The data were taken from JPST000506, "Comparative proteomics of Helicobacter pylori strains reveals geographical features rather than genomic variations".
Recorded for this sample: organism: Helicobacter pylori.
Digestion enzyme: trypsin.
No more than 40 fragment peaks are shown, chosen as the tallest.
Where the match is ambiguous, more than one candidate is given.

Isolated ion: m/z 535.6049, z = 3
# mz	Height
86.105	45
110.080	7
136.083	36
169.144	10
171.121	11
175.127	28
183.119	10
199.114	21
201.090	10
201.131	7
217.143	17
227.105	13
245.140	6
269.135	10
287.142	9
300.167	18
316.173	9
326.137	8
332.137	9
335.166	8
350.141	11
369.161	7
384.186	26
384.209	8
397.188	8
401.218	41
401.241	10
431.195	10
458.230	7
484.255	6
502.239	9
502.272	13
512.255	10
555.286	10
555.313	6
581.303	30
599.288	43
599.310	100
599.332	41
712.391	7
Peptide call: LMAEVDAYIPTPER (prob. 90%)
Formula: C71H113N17O23S | Mass error: +0.8 ppm | Intensity explained: 55% | Cleavages seen: 7 of 13 | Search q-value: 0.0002
Fragment matches: [(175.13, "y1"), (199.11, "internal PT"), (201.09, "internal AE"), (217.14, "a2"), (227.11, "internal PE"), (245.14, "b2"), (287.14, "y2-NH3"), (300.17, "y5^2"), (316.17, "b3"), (332.14, "internal MAE"), (350.14, "internal DAY"), (384.19, "y3-NH3"), (401.22, "y3"), (431.20, "internal MAEV"), (484.26, "y4-H2O"), (502.27, "y4"), (581.30, "y5-H2O"), (599.31, "y5"), (712.39, "y6")]